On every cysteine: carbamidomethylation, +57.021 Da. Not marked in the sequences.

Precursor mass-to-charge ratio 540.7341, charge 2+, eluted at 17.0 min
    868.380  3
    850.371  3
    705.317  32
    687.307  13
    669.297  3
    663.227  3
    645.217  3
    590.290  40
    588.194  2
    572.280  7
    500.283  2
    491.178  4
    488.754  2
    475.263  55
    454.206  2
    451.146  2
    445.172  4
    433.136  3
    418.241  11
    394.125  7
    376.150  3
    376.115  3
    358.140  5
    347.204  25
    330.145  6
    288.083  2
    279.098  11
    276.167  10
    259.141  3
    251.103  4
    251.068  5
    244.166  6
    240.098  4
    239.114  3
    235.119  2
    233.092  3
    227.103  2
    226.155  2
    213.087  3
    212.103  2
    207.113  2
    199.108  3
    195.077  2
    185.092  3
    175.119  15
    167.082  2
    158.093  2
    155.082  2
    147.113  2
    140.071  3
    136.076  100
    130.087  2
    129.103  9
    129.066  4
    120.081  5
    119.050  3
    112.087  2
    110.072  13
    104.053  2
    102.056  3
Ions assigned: 175.119 -> y1+, 276.167 -> y2+, 347.204 -> y3+, 418.241 -> y4+, 475.263 -> y5+, 590.290 -> y6+, 705.317 -> y7+, 868.380 -> y8+, 213.087 -> b2+, 376.150 -> b3+, 491.178 -> b4+, 663.227 -> b6+, 158.093 -> y1-NH3+, 259.141 -> y2-NH3+, 572.280 -> y6-H2O+, 687.307 -> y7-H2O+, 850.371 -> y8-H2O+, 195.077 -> b2-H2O+, 358.140 -> b3-H2O+, 588.194 -> b5-H2O+, 645.217 -> b6-H2O+, 185.092 -> a2+, 129.066 -> int. GA, 251.103 -> int. YD-CO, 279.098 -> int. YD, 288.083 -> int. DDG, 394.125 -> int. YDD, 451.146 -> int. YDDG, 112.087 -> imm R-NH3, 136.076 -> imm Y
Plausible peptides:
1) (-17.03)-QTYDDGAATR (0.99)
Modifications: cyclisation to pyroglutamate on the N-terminus
Calculated monoisotopic mass: 1079.4520 Da
Mass error: +1.6 ppm
Residues whose order the peaks leave open: Q1-T2

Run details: The analysed material came from Homo sapiens. Experimental condition: strain: U2OS; material: cells; method: Q Exactive HF. For digestion, trypsin was used. For these spectra the fragmentation method was HCD.